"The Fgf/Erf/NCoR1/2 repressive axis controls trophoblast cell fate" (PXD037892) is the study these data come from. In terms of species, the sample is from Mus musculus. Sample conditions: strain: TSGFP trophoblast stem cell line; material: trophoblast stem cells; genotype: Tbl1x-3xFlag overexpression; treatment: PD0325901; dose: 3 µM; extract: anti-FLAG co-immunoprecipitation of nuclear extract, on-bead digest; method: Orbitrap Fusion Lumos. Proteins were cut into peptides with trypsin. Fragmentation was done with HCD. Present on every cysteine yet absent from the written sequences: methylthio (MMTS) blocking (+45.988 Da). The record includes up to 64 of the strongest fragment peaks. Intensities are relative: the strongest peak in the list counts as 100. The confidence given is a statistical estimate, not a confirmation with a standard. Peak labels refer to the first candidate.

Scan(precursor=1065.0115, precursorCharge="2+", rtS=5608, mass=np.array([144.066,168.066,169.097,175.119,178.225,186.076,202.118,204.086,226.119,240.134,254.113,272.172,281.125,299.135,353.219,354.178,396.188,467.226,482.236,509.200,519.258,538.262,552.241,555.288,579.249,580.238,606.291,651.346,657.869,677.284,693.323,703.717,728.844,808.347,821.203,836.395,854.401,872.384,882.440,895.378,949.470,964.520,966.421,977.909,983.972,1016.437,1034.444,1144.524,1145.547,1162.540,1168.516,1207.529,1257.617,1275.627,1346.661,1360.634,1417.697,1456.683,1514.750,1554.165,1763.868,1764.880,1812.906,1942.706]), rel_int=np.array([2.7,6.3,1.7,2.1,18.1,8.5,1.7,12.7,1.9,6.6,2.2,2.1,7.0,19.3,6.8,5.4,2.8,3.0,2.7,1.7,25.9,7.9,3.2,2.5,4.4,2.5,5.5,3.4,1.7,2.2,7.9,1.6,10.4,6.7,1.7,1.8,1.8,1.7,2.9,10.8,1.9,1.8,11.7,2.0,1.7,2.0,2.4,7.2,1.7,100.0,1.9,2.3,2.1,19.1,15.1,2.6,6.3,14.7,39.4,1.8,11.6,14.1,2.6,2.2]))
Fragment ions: y12 (1162.540), y16 (1514.750), y5 (519.258), b4-H2O (299.135), y13 (1275.627), y14 (1346.661), y10 (966.421), y9 (895.378), int PSNPAA (538.262), y7 (693.323), y12-H2O (1144.524), int PAAL (353.219), y8 (808.347), int PAA (240.134), y15 (1417.697), y6 (606.291), int NPAA (354.178), int PSNPA (467.226), b5-H2O (396.188), y13-H2O (1257.617), b11-H2O (949.470), b10 (854.401), b10-H2O (836.395), a3 (202.118), int PA (169.097)
Suggested sequence: AASSPSNPAALPVASDSSPMGSK, 0.99
Mods: none
Elemental formula: C88H145N25O34S
Error: -1.0 ppm
Bonds covered: 11 of 22
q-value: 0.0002
Organism: Mus musculus
Residues whose order the peaks leave open: A1-N7, P12-V13, P19-K23